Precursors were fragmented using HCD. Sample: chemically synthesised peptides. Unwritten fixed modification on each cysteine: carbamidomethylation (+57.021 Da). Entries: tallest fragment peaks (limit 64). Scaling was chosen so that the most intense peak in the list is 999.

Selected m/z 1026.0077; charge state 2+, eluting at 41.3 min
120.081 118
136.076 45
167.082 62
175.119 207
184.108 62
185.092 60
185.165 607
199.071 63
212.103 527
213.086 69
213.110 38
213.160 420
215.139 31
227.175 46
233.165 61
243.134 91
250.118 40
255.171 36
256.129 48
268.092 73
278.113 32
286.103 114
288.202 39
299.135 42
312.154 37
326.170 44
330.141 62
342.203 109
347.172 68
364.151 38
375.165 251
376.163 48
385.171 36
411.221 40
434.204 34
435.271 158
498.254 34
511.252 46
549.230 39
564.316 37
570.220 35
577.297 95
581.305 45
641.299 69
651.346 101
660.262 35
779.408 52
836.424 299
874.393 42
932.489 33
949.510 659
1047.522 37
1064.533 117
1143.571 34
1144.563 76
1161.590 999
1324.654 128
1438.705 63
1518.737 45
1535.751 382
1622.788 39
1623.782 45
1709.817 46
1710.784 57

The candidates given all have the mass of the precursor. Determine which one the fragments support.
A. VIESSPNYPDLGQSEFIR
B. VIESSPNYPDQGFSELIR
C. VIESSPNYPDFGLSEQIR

Option A. The number of matched b and y ions is 18 for A, 13 for B and 13 for C.

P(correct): 0.99
Ions assigned:
y10	1161.590
y8	949.510
a2	185.165
internal PN	212.103
b2	213.160
y13	1535.751
y7	836.424
internal PNY	375.165
y1	175.119
y3	435.271
y11	1324.654
Imm-F	120.081
y9	1064.533
b3	342.203
y5	651.346
internal IE	243.134
y10-NH3	1144.563
internal PD	213.086
y12	1438.705
internal SP-H2O	167.082
internal PN-CO	184.108
internal SP	185.092
y6	779.408
y15	1709.817
internal PDLGQ	511.252
y10++	581.305
y13-NH3	1518.737
y14 13C	1623.782
Imm-Y	136.076
internal PDL	326.170
internal SPN	299.135
internal NY-CO	250.118
b4-H2O	411.221
y14	1622.788
y2	288.202
internal SEF	364.151
y4	564.316
y9-NH3	1047.522
y10-H2O	1143.571
b5-H2O	498.254
y8-NH3	932.489
internal NY	278.113
internal IE-CO	215.139